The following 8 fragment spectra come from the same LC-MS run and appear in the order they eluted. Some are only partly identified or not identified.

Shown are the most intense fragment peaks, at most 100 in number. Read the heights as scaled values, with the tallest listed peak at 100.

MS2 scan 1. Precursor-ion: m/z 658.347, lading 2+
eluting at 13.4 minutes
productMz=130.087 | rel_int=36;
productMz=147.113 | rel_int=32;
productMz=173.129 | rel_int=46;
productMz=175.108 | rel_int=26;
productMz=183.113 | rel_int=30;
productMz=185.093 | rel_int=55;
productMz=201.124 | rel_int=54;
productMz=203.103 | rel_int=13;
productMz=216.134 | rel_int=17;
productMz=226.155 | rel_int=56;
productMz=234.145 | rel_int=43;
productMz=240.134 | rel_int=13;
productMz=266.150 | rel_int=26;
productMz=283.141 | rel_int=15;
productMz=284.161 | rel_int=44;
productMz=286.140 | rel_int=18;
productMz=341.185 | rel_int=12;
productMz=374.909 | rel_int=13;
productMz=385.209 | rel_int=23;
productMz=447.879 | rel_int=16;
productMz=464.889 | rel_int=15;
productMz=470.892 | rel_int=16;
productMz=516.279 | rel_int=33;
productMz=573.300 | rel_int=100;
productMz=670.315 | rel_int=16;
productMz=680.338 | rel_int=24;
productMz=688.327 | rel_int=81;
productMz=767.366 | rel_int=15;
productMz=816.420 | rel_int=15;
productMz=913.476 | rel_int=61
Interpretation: unidentified

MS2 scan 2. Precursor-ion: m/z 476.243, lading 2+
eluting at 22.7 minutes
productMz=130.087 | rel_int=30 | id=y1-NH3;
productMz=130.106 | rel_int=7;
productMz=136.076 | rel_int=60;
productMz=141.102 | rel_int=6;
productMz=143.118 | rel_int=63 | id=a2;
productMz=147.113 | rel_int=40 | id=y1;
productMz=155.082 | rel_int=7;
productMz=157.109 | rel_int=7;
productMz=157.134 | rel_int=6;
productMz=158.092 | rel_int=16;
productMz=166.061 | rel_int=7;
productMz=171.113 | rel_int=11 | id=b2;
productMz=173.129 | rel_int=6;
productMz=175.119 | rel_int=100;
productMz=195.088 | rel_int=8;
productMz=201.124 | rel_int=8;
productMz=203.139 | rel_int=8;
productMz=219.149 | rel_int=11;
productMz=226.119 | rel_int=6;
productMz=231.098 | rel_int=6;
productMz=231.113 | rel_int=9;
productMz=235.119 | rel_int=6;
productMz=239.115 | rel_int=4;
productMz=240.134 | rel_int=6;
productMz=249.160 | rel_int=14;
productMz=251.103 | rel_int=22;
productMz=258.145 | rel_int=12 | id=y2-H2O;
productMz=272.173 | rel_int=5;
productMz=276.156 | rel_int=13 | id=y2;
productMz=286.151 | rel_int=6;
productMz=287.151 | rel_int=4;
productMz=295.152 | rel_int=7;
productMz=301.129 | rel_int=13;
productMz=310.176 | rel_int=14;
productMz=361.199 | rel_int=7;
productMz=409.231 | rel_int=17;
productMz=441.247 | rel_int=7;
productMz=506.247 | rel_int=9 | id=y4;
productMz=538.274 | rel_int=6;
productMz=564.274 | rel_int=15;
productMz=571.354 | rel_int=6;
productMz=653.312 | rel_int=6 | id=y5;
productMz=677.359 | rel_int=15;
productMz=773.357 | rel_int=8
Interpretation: AVQFTEEK
Posterior probability: 75%

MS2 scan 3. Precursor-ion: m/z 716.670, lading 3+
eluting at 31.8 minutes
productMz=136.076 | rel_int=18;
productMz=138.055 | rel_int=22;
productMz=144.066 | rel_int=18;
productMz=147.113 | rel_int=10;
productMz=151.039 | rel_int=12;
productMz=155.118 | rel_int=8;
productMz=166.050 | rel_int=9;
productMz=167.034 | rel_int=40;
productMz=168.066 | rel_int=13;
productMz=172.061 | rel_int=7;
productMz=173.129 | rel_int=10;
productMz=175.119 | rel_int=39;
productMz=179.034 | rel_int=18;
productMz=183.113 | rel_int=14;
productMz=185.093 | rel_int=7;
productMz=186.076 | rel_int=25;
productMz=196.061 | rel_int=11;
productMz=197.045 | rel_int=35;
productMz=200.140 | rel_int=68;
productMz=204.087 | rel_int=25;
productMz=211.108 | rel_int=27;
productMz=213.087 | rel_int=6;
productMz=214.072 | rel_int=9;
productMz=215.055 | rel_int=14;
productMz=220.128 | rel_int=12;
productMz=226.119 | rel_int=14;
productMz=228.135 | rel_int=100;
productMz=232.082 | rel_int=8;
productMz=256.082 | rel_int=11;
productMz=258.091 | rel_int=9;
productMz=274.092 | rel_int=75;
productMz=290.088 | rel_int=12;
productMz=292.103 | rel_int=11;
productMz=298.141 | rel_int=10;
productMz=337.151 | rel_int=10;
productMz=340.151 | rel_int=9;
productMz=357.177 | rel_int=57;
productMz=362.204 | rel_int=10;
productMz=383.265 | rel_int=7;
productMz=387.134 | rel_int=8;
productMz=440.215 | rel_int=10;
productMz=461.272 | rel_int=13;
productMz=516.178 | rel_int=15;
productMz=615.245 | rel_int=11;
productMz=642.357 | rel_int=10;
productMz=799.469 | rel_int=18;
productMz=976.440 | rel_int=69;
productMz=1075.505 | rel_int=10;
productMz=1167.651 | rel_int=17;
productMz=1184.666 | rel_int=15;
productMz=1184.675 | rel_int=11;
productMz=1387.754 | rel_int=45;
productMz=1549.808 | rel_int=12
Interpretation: not identified

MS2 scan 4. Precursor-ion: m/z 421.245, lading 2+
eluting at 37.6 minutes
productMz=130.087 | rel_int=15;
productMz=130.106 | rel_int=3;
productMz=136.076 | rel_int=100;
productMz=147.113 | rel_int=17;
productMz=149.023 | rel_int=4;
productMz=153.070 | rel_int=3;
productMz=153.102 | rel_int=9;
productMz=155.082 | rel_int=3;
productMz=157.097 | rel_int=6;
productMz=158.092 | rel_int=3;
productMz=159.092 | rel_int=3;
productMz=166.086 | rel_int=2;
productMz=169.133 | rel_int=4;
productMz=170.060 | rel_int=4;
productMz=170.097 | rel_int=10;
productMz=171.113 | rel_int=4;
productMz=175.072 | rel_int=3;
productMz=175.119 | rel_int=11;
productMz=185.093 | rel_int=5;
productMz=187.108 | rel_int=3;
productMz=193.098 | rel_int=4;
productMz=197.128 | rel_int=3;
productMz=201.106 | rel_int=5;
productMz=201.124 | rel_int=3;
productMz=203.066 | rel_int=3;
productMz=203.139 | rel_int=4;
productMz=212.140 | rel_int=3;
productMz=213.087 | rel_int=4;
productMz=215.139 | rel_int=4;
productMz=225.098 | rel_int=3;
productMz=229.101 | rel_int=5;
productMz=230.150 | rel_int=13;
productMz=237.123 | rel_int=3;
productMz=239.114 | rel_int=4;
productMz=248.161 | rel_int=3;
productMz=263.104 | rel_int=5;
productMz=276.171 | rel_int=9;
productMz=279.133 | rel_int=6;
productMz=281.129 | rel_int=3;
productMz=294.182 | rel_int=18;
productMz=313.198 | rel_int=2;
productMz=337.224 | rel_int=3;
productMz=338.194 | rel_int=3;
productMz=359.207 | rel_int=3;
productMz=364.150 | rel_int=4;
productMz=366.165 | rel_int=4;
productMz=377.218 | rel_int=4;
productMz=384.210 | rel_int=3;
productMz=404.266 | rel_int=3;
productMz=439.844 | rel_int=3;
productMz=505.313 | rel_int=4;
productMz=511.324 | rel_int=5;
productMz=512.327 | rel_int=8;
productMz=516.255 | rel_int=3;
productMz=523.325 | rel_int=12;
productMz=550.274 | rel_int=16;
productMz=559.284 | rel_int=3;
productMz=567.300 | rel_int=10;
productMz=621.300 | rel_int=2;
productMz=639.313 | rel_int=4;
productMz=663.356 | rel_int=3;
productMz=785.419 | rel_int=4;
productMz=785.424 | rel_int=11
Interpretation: no reliable match

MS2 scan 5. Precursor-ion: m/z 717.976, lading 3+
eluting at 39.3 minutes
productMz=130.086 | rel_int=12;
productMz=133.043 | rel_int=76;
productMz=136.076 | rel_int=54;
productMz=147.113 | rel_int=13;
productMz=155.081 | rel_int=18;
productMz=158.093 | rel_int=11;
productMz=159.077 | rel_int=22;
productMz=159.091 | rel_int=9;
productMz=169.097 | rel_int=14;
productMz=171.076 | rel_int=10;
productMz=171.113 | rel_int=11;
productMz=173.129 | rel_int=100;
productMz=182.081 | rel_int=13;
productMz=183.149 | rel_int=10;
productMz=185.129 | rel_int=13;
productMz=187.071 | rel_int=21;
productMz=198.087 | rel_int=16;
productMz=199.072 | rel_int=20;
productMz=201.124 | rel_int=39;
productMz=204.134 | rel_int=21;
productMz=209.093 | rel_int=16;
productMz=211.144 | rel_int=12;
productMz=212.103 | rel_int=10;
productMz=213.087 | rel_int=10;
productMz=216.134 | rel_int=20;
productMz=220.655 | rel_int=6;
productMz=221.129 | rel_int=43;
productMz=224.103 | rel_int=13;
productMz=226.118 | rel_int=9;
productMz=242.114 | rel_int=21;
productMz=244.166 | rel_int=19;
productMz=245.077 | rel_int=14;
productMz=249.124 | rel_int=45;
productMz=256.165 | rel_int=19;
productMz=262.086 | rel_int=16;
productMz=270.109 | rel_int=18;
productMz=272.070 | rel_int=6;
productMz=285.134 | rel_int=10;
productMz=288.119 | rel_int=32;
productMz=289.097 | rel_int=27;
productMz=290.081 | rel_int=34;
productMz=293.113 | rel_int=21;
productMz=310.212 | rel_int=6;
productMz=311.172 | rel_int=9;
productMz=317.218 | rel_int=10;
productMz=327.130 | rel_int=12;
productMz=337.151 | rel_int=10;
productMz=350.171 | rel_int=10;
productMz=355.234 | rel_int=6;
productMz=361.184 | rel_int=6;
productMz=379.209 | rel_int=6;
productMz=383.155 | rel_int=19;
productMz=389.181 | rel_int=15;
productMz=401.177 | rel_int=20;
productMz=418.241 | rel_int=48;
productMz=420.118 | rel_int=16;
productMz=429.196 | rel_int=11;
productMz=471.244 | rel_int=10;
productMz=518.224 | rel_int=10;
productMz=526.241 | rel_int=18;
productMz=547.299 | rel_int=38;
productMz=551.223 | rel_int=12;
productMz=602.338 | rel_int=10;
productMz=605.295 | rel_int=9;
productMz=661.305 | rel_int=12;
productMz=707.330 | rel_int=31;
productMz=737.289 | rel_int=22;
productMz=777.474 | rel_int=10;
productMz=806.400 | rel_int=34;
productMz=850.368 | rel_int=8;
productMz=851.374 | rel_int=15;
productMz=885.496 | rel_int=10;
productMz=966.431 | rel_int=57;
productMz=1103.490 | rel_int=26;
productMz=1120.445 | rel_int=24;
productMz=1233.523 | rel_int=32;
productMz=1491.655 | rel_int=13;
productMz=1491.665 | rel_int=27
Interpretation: not identified

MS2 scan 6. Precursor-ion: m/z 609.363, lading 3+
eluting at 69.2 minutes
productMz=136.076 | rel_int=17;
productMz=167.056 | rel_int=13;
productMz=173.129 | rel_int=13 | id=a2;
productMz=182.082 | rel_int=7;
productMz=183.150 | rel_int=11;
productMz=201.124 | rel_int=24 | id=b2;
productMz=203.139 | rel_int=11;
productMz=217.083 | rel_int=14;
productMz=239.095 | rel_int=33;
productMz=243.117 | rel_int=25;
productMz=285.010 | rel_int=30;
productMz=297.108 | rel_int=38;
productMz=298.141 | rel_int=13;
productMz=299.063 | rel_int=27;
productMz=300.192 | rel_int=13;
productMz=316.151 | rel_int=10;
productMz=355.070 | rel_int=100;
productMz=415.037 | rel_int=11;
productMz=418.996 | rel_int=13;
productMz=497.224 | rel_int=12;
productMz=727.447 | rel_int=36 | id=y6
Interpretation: LSLSNAISTVLPLTQLR
Posterior probability: 60%

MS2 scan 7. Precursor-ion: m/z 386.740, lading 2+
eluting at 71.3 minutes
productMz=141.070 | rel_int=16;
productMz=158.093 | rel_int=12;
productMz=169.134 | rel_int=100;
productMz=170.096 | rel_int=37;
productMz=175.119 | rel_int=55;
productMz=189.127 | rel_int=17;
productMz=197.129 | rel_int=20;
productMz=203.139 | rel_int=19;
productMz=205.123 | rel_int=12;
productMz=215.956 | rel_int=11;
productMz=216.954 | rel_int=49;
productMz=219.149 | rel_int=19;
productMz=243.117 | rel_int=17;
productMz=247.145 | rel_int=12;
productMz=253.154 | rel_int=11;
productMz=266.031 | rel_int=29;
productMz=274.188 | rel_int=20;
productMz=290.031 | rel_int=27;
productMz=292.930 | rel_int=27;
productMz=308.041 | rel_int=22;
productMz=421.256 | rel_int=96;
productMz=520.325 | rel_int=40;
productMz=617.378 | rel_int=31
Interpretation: none found

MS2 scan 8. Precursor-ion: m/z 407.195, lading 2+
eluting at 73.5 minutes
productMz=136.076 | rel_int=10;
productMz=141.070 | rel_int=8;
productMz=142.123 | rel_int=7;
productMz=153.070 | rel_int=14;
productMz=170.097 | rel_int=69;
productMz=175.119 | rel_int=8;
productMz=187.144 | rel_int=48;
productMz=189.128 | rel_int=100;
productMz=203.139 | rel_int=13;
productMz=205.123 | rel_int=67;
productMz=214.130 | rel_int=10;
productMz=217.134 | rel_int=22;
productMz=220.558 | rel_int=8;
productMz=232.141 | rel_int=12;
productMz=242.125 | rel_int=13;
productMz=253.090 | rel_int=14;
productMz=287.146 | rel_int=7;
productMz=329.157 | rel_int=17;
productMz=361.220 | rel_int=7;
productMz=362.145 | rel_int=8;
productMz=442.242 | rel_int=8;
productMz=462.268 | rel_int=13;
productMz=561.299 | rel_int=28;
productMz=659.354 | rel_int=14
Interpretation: no confident match

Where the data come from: The sample was obtained from Equus caballus. The study profiles the equine synovial fluid proteome to find protein markers that separate septic from non-septic joint disease, and osteoarthritis from osteochondrosis. Synovial fluid from clinically diagnosed horses and from healthy abattoir joints was compared by label-free quantitative proteomics. The runs here cover the healthy, osteoarthritis and osteochondrosis groups. Sample details: material: synovial fluid; health: healthy; collection: post mortem, abattoir; extract: ProteoMiner low-abundance protein enrichment, on-bead tryptic digest. Proteolytic enzyme: trypsin. Instrument | Q Exactive.